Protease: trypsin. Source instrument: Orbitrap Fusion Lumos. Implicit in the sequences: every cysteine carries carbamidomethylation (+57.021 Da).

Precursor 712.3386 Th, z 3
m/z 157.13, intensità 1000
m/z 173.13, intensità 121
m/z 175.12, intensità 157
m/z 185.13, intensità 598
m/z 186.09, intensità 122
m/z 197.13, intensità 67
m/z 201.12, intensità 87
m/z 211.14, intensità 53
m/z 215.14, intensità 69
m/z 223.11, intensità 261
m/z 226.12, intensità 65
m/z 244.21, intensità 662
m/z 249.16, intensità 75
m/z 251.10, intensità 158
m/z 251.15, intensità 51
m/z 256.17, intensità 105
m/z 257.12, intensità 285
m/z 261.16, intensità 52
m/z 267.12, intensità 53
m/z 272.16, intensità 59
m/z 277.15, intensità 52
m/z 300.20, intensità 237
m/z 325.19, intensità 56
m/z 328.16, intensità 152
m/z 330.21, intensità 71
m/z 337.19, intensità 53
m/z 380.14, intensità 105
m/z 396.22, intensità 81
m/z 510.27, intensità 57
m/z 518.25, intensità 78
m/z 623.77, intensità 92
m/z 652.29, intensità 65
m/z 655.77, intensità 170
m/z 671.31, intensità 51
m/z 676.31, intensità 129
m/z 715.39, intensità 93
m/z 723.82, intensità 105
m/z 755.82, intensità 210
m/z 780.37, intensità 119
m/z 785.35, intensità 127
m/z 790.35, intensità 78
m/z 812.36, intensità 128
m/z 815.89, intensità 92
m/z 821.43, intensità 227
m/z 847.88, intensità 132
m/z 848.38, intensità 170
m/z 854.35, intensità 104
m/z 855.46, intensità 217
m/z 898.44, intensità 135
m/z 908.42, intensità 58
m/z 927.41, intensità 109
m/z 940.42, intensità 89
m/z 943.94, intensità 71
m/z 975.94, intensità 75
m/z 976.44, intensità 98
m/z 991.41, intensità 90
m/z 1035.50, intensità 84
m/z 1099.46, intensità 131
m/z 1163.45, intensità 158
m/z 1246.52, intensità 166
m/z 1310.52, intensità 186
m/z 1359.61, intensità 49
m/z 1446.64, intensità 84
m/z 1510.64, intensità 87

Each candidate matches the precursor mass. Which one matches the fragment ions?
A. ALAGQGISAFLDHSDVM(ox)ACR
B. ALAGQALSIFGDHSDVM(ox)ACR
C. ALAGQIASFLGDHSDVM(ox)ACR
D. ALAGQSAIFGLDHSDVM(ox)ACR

Result: B, ALAGQALSIFGDHSDVM(ox)ACR. A count of matched b and y ions gives 9 for A, 15 for B, 12 for C and 9 for D.

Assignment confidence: almost certain, 99%
Identified fragments:
175.12 y1 +R
652.29 y5
854.35 y7 +SD
991.41 y8 +H
1163.45 y10 +GD
1310.52 y11 +F
655.77 y11 2+
1510.64 y13 +SI
755.82 y13 2+
812.36 y14 2+ +L
847.88 y15 2+ +A
940.42 y17 2+ +GQ
975.94 y18 2+ +A
185.13 b2 +AL
256.17 b3 +A
790.35 y7-CH4SO
927.41 y8-CH4SO
1099.46 y10-CH4SO
1246.52 y11-CH4SO
623.77 y11-CH4SO 2+
1359.61 y12-CH4SO
1446.64 y13-CH4SO
723.82 y13-CH4SO 2+
780.37 y14-CH4SO 2+
815.89 y15-CH4SO 2+
908.42 y17-CH4SO 2+
943.94 y18-CH4SO 2+
157.13 a2
257.12 int(AGQ)
272.16 int(ALS)
328.16 int(AGQA)
848.38 y15 2+ M+1
976.44 y18 2+ M+1